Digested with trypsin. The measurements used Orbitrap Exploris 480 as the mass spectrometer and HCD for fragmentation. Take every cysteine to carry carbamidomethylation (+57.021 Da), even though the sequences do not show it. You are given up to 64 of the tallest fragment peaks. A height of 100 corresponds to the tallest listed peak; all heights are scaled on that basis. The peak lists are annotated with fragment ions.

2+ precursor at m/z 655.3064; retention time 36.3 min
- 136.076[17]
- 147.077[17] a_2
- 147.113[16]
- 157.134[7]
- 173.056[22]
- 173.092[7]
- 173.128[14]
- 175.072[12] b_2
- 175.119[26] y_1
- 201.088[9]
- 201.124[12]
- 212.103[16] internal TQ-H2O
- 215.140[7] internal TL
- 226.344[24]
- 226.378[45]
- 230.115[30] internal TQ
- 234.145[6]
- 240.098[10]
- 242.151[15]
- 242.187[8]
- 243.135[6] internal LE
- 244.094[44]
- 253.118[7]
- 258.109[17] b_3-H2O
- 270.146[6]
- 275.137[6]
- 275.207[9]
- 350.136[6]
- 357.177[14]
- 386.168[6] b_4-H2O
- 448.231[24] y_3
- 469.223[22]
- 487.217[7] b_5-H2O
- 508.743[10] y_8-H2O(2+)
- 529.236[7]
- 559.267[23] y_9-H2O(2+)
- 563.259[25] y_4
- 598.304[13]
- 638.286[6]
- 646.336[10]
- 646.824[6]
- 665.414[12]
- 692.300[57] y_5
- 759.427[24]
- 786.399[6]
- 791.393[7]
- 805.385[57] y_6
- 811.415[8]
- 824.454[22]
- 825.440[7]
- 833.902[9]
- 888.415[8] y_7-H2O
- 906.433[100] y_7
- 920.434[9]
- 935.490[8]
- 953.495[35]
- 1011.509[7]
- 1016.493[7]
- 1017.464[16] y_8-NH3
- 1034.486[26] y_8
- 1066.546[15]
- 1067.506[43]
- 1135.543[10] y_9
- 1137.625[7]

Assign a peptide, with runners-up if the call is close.
SSTQTLEDSWR (0.99)

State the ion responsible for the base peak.
The ion at m/z 906.433 is y_7, corresponding to the last 7 residues (TLEDSWR), charge 1+.

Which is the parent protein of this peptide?
Protein KIBRA (WWC1, Q8IX03), residues 833 to 843.

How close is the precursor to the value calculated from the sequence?
The error is +2.8 ppm relative to the theoretical m/z of 655.3046.

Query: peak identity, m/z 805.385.
The ion y_6 accounts for m/z 805.385: the last 6 residues (LEDSWR), charge 1+.